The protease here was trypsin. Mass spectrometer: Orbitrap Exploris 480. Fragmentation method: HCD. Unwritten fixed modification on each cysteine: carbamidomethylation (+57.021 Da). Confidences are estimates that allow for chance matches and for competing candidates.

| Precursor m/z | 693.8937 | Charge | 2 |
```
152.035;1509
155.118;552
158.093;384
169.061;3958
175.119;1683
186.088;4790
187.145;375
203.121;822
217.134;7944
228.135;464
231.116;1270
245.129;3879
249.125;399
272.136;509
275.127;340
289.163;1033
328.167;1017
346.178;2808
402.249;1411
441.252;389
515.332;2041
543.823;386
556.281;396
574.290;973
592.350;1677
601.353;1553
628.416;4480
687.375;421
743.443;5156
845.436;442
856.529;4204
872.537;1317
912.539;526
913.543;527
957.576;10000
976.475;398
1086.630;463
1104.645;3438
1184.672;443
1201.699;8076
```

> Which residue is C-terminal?
That is arginine (R).

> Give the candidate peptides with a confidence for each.
- GQPFTLDLLLNR: 0.99

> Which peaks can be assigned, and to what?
{"175.119": "y1", "289.163": "y2", "402.249": "y3", "515.332": "y4", "628.416": "y5", "743.443": "y6", "856.529": "y7", "957.576": "y8", "1104.645": "y9", "1201.699": "y10", "601.353": "y10^2", "186.088": "b2", "272.136": "y2-NH3", "1086.630": "y9-H2O", "543.823": "y9-H2O^2", "1184.672": "y10-NH3", "592.350": "y10-H2O^2", "169.061": "b2-NH3", "158.093": "a2", "217.134": "int PF-CO", "228.135": "int LN", "245.129": "int PF", "249.125": "int FT", "328.167": "int PFT-H2O", "346.178": "int PFT", "574.290": "int PFTLD", "687.375": "int PFTLDL"}

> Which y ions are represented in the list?
y1, y2, y3, y4, y5, y6, y7, y8, y9 and y10.

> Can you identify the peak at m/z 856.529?
The peak at m/z 856.529 is y7: the last 7 residues (LDLLLNR), charge 1+.